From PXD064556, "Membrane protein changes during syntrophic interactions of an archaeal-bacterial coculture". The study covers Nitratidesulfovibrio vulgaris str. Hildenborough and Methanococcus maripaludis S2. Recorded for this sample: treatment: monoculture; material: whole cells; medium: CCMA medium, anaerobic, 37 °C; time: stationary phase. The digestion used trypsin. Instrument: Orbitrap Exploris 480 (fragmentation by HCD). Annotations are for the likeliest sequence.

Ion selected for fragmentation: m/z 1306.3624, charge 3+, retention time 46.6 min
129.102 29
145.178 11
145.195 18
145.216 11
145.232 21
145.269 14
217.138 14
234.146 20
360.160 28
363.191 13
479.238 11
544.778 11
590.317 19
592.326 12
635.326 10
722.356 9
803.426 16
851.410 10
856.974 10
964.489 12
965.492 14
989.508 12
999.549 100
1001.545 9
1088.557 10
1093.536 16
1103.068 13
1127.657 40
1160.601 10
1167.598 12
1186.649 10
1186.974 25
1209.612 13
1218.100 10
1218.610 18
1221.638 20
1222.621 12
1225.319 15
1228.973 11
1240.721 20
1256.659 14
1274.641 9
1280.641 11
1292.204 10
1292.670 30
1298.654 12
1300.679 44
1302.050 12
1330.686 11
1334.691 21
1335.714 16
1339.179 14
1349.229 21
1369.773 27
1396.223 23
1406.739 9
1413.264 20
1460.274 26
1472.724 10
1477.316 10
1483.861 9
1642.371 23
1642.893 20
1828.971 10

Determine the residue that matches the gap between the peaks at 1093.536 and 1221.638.
Between the peaks lies a gap of 128.102, matching lysine (K), for which the residue mass is 128.095.

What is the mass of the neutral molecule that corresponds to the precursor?
Computed: 3916.065 Da. Method: (m/z − 1.00728) × 3.

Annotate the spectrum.
* 999.549 = y9+
* 1300.679 = p-NH3+++
* 1127.657 = y10+
* 129.102 = y1-H2O+
* 360.160 = b3+
* 1369.773 = y12+
* 1186.974 = y31+++ isotope
* 1334.691 = b11+
* 234.146 = y2+
* 1221.638 = b10+
* 1240.721 = y11+
* 590.317 = y5+
* 1218.610 = b21++ isotope
* 1093.536 = b9+
* 803.426 = y7+
* 1339.179 = b23++
* 965.492 = b8+ isotope
* 217.138 = a2+
* 1256.659 = y22++
* 363.191 = y3+
* 1209.612 = b21-NH3++
* 1103.068 = b19++
* 964.489 = b8+
* 1167.598 = b20++
* 1218.100 = b21++
* 856.974 = y15++
* 1292.204 = y23++
* 635.326 = b5+
* 851.410 = b7+
* 1186.649 = y31+++
* 1477.316 = y26++
* 722.356 = b6+
* 1274.641 = b22++

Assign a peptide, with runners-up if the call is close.
MIDFKSELEKIATENNLLDETIEIKPVNVNLESK, probability 99%